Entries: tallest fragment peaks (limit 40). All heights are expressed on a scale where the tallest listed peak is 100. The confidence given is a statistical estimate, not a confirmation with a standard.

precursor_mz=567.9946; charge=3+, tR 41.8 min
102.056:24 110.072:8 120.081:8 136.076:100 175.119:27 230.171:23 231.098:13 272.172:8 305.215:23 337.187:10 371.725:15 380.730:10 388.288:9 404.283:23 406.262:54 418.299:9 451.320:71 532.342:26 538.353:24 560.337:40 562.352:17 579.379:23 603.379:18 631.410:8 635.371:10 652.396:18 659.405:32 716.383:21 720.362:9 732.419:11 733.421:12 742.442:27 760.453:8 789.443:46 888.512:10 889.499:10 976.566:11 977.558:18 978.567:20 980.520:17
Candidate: [+304.2071]-TPGVTEAYQK[+304.2071]
Probability correct: 0.99
Formula: C64[13C]14H126N14[15N]4O23
Theoretical neutral mass: 1700.9594 Da
Error: +1.5 ppm
Matched intensity: 57%
Backbone bonds with an ion: 8 of 9
Observed mass: 1700.962 Da
Peak labels: 102.056 = E immonium | 136.076 = Y immonium | 231.098 = internal-TE | 305.215 = tag ion | 371.725 = y3²⁺ | 406.262 = b1 | 451.320 = y1 | 532.342 = a3 | 560.337 = b3 | 562.352 = y2-NH3 | 579.379 = y2 | 631.410 = a4 | 659.405 = b4 | 742.442 = y3 | 760.453 = b5 | 889.499 = b6
Likely co-fragmented peptide: [+304.2071]-VQAEGVYNSK[+304.2071], charge 3, m/z 568.33; its peaks: 538.353 = y2 | 603.379 = b3 | 652.396 = y3 | 732.419 = b4 | 789.443 = b5 | 888.512 = b6

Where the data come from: organism=Arabidopsis thaliana. Sample conditions: material: seedlings; medium: MS solid medium. The protease here was trypsin. These are HCD spectra acquired on Q Exactive HF.